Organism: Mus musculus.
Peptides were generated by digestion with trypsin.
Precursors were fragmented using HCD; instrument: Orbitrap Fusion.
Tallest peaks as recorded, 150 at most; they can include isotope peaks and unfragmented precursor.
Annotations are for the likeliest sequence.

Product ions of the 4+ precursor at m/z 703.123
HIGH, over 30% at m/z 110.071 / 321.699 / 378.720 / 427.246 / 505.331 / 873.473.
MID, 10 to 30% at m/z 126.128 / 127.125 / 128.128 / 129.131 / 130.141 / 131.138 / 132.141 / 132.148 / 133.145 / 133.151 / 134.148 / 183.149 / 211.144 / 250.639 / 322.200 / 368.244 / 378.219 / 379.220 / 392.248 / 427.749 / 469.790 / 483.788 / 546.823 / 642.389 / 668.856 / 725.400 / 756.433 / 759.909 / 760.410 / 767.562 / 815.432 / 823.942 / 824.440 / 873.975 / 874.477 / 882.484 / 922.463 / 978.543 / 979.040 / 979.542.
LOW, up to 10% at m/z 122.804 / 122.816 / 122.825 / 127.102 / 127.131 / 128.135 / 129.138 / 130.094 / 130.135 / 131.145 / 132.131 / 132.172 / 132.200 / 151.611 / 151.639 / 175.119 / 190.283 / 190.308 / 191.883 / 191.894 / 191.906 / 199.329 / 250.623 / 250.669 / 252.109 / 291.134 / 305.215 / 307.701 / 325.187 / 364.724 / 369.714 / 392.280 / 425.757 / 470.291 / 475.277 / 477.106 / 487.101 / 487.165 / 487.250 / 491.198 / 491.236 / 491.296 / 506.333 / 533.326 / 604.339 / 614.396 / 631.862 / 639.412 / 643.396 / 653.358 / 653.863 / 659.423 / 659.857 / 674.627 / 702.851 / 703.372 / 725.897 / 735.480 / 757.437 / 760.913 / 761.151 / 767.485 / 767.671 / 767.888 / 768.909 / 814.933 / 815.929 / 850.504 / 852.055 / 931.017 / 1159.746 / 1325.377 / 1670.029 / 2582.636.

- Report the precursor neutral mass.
  In daltons, 2808.463, from (m/z − 1.00728) × 4.

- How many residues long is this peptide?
  18 residues long.

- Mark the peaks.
  - 175.119: y1+ +R
- 735.480: y3+ +QK[TMTpro]
- 368.244: y3++
- 850.504: y4+ +D
- 425.757: y4++
- 546.823: y6++ +LE
- 604.339: y7++ +D
- 668.856: y8++ +E
- 725.400: y9++ +L
- 922.463: y12++ +VQS[Phospho]
- 392.248: b1+ +[TMTpro]-S
- 505.331: b2+ +L
- 642.389: b3+ +H
- 321.699: b3++
- 756.433: b4+ +N
- 378.720: b4++
- 427.246: b5++ +P
- 483.788: b6++ +I
- 533.326: b7++ +V
- 659.857: y8-H2O++
- 759.909: y10-H3PO4++
- 823.942: y11-H3PO4++
- 873.473: y12-H3PO4++
- 978.543: y14-H3PO4++
- 369.714: b4-H2O++
- 475.277: b6-NH3++
- 631.862: b9-H3PO4++
- 614.396: a3+
- 183.149: internal-PI-CO
- 211.144: internal-PI
- 252.109: internal-HN
- 325.187: internal-NPI
- 110.071: Imm-H
- 305.215: whole tag
- 126.128: reporter
- 127.125: reporter
- 127.131: reporter
- 128.128: reporter
- 128.135: reporter
- 129.131: reporter
- 129.138: reporter
- 130.135: reporter
- 130.141: reporter
- 131.138: reporter
- 131.145: reporter
- 132.141: reporter
- 132.148: reporter
- 133.145: reporter
- 133.151: reporter
- 134.148: reporter
- 322.200: b3++ isotope
- 379.220: b4++ isotope
- 427.749: b5++ isotope
- 506.333: b2+ isotope
- 643.396: b3+ isotope
- 725.897: y9++ isotope
- 757.437: b4+ isotope
- 760.410: y10-H3PO4++ isotope
- 760.913: y10-H3PO4++ 2nd isotope
- 824.440: y11-H3PO4++ isotope
- 873.975: y12-H3PO4++ isotope
- 874.477: y12-H3PO4++ 2nd isotope
- 979.040: y14-H3PO4++ isotope
- 979.542: y14-H3PO4++ 2nd isotope

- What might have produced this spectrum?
  [TMTpro]-SLHNPIVQS[Phospho]LEDLEDQK[TMTpro]R [99%]

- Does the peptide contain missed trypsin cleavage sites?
  1 altogether: after K17.

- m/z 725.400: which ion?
  Peak at m/z 725.400, assigned y9++: the last 9 residues (LEDLEDQKR), charge 2+.